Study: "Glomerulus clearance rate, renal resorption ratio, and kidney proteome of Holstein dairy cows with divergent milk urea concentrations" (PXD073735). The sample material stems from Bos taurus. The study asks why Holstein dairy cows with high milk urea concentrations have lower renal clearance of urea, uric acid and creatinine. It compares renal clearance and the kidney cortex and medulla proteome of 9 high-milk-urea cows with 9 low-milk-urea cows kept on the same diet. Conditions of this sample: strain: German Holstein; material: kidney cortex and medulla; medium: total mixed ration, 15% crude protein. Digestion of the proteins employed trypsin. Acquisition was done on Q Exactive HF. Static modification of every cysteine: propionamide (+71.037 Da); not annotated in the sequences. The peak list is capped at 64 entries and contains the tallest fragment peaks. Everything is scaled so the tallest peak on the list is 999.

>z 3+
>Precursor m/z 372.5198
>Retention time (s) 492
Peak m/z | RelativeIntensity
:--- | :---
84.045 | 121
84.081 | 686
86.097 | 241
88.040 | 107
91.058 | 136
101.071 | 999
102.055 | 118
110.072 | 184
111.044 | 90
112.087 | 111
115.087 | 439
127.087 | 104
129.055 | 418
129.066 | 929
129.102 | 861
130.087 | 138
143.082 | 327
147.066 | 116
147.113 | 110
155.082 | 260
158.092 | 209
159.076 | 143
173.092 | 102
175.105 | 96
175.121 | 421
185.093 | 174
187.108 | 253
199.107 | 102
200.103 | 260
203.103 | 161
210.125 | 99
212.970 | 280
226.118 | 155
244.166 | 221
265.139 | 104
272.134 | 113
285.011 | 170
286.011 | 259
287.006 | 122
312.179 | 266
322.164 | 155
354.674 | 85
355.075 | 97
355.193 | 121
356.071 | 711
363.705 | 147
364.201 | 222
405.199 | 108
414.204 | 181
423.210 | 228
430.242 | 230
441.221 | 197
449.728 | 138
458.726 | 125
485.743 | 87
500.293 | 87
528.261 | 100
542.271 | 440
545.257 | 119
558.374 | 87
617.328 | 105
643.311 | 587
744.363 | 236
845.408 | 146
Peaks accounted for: y1 at 175.121, y2 at 312.179, y3 at 441.221, y4 at 542.271, y5 at 643.311, y5++ at 322.164, y6 at 744.363, y7 at 845.408, y7++ at 423.210, y8++ at 458.726, b2 at 129.066, b3 at 200.103, y1-NH3 at 158.092, y7-H2O++ at 414.204, y8-H2O++ at 449.728, a2 at 101.071, int. TTTT at 405.199, imm(E-H2O) at 84.045, imm(E) at 102.055, imm(H) at 110.072, imm(R-NH3) at 112.087
ID: GAAATTTTEHR (confidence 99%)
PTMs: none; Monoisotopic mass: 1114.5367 Da; Share of listed intensity explained: 41%; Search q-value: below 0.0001; From protein: non-specific serine/threonine protein kinase (WNK1, E1BN63); Residues: 67-77; Observed mass: 1114.538 Da; Residues the ladder does not order: G1-A2